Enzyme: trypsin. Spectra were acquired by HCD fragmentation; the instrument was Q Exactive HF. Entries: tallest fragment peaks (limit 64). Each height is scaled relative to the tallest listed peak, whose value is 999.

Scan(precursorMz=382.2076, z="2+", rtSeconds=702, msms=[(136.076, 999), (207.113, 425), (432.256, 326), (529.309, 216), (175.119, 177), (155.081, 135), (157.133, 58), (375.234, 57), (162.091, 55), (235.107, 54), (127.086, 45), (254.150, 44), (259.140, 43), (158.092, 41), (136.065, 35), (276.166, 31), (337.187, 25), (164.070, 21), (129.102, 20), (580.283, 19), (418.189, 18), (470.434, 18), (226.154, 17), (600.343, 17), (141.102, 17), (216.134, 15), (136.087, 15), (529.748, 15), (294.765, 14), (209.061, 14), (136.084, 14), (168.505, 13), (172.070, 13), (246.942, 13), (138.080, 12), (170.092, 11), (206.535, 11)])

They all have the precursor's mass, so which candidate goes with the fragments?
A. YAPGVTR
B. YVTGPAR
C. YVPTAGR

Candidate A.

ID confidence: 99%
Ion assignments:
175.119	y1
276.166	y2
375.234	y3
432.256	y4
529.309	y5
600.343	y6
235.107	b2
158.092	y1-17
259.140	y2-17
207.113	a2
127.086	int PG-28
155.081	int PG
254.150	int PGV
136.076	Y immonium